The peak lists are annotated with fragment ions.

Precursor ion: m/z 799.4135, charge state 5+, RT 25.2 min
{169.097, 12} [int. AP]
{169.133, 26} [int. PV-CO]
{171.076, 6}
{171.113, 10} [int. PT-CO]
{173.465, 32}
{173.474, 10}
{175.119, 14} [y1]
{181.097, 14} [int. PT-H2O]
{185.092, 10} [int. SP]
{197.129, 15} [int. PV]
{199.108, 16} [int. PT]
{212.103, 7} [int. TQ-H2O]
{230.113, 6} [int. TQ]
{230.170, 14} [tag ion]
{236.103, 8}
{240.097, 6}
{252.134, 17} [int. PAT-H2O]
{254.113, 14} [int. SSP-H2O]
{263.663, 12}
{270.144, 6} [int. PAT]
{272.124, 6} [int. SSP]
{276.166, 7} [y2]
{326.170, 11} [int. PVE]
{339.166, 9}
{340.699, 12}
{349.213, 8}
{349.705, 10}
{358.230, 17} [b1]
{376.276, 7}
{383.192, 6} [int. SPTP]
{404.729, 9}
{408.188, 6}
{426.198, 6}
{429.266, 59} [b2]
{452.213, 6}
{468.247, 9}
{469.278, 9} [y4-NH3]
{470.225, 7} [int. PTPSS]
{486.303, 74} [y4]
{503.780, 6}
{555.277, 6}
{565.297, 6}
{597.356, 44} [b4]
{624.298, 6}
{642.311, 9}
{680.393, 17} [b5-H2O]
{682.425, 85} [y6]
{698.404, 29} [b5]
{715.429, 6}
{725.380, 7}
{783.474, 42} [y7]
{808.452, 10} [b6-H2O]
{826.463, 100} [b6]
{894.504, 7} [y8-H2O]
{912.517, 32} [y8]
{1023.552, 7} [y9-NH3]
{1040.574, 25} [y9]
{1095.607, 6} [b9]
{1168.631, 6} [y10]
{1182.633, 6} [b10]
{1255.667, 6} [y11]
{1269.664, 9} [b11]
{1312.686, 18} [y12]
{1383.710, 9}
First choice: (tmt)-QAPATQPTASSPTPSSITSPVEGSTAGSQQETPVPLTR
Posterior probability: 99%
Modified residues: a TMT 6/10/11-plex tag on the N-terminus
Chemical formula: C166[13C]4H279N46[15N]O63
Calculated monoisotopic mass: 3992.0177 Da
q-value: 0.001
Protein: Dihydrolipoamide acetyltransferase component of pyruvate dehydrogenase complex (CTHT_0009610, G0S0D3)
Taxon: Chaetomium thermophilum
Precursor neutral mass: 3992.031 Da
Stretches of unproven order: P3-A4, P7-A9, P12-A26, P33-V34, P35-L36

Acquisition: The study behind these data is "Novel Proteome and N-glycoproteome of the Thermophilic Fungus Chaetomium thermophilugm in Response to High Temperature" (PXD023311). The sample material stems from Thermochaetoides thermophila. Conditions of this sample: strain: CGMCC 3.17990; material: mycelium; medium: CCM medium; time: 3 days growth; temperature: 30, 50 and 55 °C mixed in one TMT set; fraction: 2. The proteins were cleaved with trypsin. Fragmentation: HCD; instrument: Q Exactive Plus.